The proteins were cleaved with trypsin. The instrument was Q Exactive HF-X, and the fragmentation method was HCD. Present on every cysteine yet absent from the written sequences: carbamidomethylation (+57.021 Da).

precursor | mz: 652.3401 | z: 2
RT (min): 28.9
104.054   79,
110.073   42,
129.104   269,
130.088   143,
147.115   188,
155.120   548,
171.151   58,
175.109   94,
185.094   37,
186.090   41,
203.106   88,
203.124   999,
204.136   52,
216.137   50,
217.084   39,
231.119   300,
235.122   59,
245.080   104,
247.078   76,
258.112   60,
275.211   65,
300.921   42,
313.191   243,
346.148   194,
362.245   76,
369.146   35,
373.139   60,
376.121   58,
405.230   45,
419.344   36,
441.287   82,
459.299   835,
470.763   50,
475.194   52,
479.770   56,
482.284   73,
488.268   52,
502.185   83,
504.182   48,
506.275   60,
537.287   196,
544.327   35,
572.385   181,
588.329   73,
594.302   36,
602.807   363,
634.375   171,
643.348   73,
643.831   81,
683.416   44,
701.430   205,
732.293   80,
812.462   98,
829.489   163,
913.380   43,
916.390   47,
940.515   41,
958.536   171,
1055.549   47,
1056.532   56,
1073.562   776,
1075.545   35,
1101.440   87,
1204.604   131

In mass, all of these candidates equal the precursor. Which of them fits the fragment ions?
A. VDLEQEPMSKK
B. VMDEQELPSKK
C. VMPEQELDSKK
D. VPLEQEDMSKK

Which one? B, VMDEQELPSKK.

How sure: 0.99
Interpreted peaks: 104.054 imm. M; 129.104 y1-H2O; 130.088 y1-NH3; 147.115 y1; 185.094 int PS; 203.124 a2; 216.137 int SK; 217.084 int DE-CO; 231.119 b2; 245.080 int DE; 247.078 int MD; 258.112 int EQ; 275.211 y2; 313.191 int PSK; 346.148 b3; 362.245 y3; 373.139 int DEQ; 376.121 int MDE; 441.287 y4-H2O; 459.299 y4; 470.763 y8-H2O^2; 475.194 b4; 479.770 y8^2; 502.185 int DEQE; 504.182 int MDEQ; 537.287 y9^2; 572.385 y5; 602.807 y10^2; 643.831 precursor-NH3^2; 683.416 y6-H2O; 701.430 y6; 732.293 b6; 812.462 y7-NH3; 829.489 y7; 940.515 y8-H2O; 958.536 y8; 1055.549 y9-H2O; 1056.532 y9-NH3; 1073.562 y9; 1204.604 y10